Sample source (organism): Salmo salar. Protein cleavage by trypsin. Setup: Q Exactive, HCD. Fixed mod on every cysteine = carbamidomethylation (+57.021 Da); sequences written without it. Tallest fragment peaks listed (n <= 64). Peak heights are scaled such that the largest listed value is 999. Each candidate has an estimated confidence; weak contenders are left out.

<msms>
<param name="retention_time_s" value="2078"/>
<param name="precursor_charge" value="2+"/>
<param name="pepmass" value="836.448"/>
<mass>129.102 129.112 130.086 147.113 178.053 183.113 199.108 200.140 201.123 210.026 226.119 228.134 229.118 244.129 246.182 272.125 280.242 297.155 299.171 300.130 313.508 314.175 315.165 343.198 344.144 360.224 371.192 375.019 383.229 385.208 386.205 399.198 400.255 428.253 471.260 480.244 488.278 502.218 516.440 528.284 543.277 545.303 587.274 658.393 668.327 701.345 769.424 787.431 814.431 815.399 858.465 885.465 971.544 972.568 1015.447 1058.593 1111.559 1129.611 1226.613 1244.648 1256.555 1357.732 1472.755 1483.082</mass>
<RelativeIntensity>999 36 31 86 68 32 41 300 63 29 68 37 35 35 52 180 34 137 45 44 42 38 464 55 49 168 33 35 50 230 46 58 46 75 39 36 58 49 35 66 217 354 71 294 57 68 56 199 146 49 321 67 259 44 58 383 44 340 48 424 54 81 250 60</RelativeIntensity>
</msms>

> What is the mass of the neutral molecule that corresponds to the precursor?
1670.881 Da, which is the difference m/z − 1.00728 multiplied by 2.

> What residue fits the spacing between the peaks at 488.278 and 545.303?
The gap is 57.025, which matches glycine (G), residue mass 57.021.

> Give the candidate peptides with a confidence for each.
AKDIDASLAELGQNVK
How sure: high, 99%

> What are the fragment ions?
y1-H2O (129.102), y1-NH3 (130.086), y1 (147.113), b2-NH3 (183.113), b2 (200.140), internal SL (201.123), internal DI (229.118), internal KD (244.129), y2 (246.182), b3-H2O (297.155), internal LGQ (299.171), internal GQN (300.130), b3 (315.165), y3-NH3 (343.198), internal DID (344.144), y3 (360.224), internal AELG (371.192), internal GQNV (399.198), a4 (400.255), b4 (428.253), y4-NH3 (471.260), y4 (488.278), y5-NH3 (528.284), b5 (543.277), y5 (545.303), y6 (658.393), b7 (701.345), y7-H2O (769.424), y7 (787.431), b8 (814.431), y8 (858.465), b9 (885.465), y9 (971.544), y10 (1058.593), y11 (1129.611), y12 (1244.648), y13 (1357.732), y14 (1472.755)

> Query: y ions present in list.
y1, y2, y3, y4, y5, y6, y7, y8, y9, y10, y11, y12, y13 and y14.

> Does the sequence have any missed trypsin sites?
n = 1; after K2.

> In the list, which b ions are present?
b2, b3, b4, b5, b7, b8 and b9.